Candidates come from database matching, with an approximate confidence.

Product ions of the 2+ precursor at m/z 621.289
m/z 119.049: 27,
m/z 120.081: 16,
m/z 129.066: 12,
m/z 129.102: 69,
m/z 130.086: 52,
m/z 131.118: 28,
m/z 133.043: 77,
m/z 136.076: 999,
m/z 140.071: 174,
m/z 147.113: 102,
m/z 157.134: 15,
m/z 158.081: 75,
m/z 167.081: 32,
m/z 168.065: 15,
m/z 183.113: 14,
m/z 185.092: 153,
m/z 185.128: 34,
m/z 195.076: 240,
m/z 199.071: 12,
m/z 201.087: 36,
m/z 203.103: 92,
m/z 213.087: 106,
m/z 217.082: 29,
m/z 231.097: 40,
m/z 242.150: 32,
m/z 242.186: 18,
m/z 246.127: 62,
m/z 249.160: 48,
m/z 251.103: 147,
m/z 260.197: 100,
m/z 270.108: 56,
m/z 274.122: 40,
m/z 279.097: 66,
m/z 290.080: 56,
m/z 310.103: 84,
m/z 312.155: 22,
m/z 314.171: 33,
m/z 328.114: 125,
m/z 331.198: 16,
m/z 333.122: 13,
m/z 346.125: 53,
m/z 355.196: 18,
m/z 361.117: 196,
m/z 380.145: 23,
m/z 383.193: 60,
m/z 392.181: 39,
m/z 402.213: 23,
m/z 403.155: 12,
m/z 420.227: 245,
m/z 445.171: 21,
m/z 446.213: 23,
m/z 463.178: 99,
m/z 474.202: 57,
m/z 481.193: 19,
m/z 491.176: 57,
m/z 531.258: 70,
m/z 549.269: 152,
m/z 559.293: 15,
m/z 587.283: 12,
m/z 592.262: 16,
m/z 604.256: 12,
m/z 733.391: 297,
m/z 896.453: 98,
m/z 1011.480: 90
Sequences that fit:
#1 ETDYLAEC(+57.02)LK	very high
Mods: carbamidomethylation on C8; Molecular formula: C53H84N12O20S; Monoisotopic mass: 1240.5646 Da; Bond coverage: 7 of 9; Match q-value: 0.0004; Measured neutral mass: 1240.563 Da; Order not shown by the fragments: E1-T2, L5-A6
Peak annotations:
129.102,y1-H2O
130.086,y1-NH3
133.043,Imm-C(cam)
136.076,Imm-Y
147.113,y1
157.134,internal LA-CO
185.128,internal LA
199.071,internal TD-H2O
201.087,internal AE
203.103,a2
213.087,b2-H2O
217.082,internal TD
231.097,b2
242.186,y2-H2O
246.127,internal C(+57.02)L-CO
251.103,internal DY-CO
260.197,y2
274.122,internal C(+57.02)L
279.097,internal DY
290.080,internal EC(+57.02)
314.171,internal LAE
328.114,b3-H2O
346.125,b3
361.117,internal AEC(+57.02)
380.145,internal TDY
392.181,internal DYL
420.227,y3
474.202,internal LAEC(+57.02)
491.176,b4-H2O
531.258,y4-H2O
549.269,y4
604.256,b5-H2O
733.391,y6
896.453,y7
1011.480,y8

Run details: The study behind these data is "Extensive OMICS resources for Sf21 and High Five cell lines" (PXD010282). Species in the dataset: Spodoptera frugiperda and Trichoplusia ni. The digestion used trypsin. Where isotope peaks gave a fragment's charge, it was converted to its singly charged m/z.